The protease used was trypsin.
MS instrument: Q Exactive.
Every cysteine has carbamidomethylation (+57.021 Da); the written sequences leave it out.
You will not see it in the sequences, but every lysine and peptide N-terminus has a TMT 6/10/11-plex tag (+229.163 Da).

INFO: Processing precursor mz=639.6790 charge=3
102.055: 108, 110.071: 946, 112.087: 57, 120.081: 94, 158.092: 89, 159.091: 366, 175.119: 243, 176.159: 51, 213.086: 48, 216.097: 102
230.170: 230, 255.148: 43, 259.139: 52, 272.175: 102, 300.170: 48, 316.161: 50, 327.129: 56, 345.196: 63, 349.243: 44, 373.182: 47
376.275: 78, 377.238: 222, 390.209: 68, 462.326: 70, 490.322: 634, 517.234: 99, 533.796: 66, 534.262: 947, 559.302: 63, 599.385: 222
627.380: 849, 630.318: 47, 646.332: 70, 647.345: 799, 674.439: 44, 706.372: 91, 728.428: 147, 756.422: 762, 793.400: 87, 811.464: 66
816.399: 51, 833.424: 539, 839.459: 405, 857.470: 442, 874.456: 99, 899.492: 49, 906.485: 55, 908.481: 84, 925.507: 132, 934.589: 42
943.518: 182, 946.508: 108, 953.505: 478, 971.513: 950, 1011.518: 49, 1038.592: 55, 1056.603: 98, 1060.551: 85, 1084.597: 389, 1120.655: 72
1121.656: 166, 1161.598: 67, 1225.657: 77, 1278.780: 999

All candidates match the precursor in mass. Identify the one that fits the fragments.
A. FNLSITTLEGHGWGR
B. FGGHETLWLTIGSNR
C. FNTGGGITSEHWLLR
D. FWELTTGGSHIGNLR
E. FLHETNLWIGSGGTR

Best fit: E

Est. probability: 0.99
What each peak is: 971.513 b6, 534.262 y6, 110.071 immonium H, 627.380 b3, 647.345 y7, 756.422 b4, 490.322 b2, 833.424 y8, 953.505 b6-H2O, 857.470 b5, 839.459 b5-H2O, 1084.597 b7, 159.091 immonium W, 175.119 y1, 230.170 tag ion, 377.238 b1, 599.385 a3, 943.518 a6, 728.428 a4, 946.508 y9, 102.055 immonium E, 216.097 internal-TN, 272.175 internal-LW-CO, 517.234 y6-NH3, 1056.603 a7, 120.081 immonium F, 158.092 y1-NH3, 1060.551 y10, 462.326 a2, 390.209 y4, 1161.598 y11, 533.796 b7-H2O²⁺, 112.087 immonium R-NH3, 259.139 y2-NH3, 816.399 y8-NH3, 316.161 y3-NH3, 300.170 internal-LW, 630.318 y7-NH3, 373.182 y4-NH3, 349.243 a1